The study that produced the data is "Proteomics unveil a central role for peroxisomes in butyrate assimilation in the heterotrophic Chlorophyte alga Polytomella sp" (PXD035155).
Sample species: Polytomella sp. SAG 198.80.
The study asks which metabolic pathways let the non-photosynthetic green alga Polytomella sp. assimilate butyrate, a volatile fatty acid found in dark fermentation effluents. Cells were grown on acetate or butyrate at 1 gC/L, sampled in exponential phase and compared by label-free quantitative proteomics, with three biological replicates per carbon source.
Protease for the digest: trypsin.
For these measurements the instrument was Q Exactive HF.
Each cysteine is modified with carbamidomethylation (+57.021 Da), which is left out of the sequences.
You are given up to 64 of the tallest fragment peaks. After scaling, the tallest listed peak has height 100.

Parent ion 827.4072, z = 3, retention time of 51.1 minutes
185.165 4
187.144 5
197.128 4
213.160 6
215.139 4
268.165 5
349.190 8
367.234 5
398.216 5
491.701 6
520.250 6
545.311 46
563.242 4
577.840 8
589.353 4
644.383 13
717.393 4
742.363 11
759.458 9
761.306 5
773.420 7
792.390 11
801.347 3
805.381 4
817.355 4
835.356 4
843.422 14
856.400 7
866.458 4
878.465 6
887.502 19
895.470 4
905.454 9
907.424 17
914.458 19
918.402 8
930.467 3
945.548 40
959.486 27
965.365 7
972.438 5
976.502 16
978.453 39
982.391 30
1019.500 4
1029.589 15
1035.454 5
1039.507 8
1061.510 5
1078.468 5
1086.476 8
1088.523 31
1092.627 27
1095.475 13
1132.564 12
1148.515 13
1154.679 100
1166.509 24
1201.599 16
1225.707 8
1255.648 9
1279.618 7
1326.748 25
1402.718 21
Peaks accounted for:
  349.190 y3
  545.311 y5
  563.242 b6
  644.383 y6
  761.306 b8-NH3
  773.420 y7
  817.355 b9-H2O
  835.356 b9
  843.422 y16-NH3++
  959.486 y9
  965.365 b10-NH3
  982.391 b10
  1088.523 y10
  1095.475 b11
  1148.515 b12-H2O
  1166.509 b12
  1201.599 y11
Rank 1: FGDTAANTGM[Oxidation]LALLEDAEVPVMAK
Match confidence: 99%
Modified residues: oxidation on M10
Chemical formula: C107H174N26O37S2
Precursor mass error: +0.9 ppm
Intensity explained: 32%
Backbone bonds with an ion: 12 of 23
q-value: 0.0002
Protein match: Mitochondrial carrier protein (PPAR00522_LOCUS7748, A0A7S0UTU9)
Position in protein: 177-200
Residues whose order the peaks leave open: F1-A6, N7-G9, D16-A17, P20-V21, M22-K24
Another precursor seems to contribute: LVLTAPAVQGIVTELK [z=2] - b2 213.160, y5 589.353, y7 759.458, y11 1154.679, y12 1225.707